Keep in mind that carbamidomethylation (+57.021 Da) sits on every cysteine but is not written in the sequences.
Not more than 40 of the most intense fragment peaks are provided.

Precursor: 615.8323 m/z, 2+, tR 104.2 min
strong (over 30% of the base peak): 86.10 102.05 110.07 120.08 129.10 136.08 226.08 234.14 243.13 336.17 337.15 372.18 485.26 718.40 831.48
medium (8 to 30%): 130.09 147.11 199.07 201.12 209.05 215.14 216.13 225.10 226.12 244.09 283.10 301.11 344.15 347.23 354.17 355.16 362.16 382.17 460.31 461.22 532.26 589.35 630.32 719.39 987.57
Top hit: ENGVLEELISK, very high, 99%
PTMs: none; Elemental formula: C53H91N13O20; Calculated monoisotopic mass: 1229.6503 Da; Precursor mass error: -0.2 ppm; Explained intensity: 63%; Cleavages seen: 9 of 10; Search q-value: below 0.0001; Residues the ladder does not order: E1-N2
Peak annotations: 86.10 is immonium L/I | 831.48 is y7 | 234.14 is y2 | 372.18 is int. LEE | 129.10 is y1-H2O | 226.08 is b2-H2O | 718.40 is y6 | 102.05 is a1 | 485.26 is int. LEEL | 243.13 is int. LE | 347.23 is y3 | 283.10 is b3-H2O | 147.11 is y1 | 301.11 is b3 | 460.31 is y4 | 382.17 is b4-H2O | 589.35 is y5 | 215.14 is int. LE-CO | 130.09 is y1-NH3 | 987.57 is y9 | 244.09 is b2 | 201.12 is int. IS | 216.13 is y2-H2O

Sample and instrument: The sample material stems from Mytilus edulis. Experimental condition: material: digestive gland mitochondria; extract: phosphoprotein enrichment; treatment: normoxic control. Cleaved with trypsin. The instrument in this experiment was Q Exactive.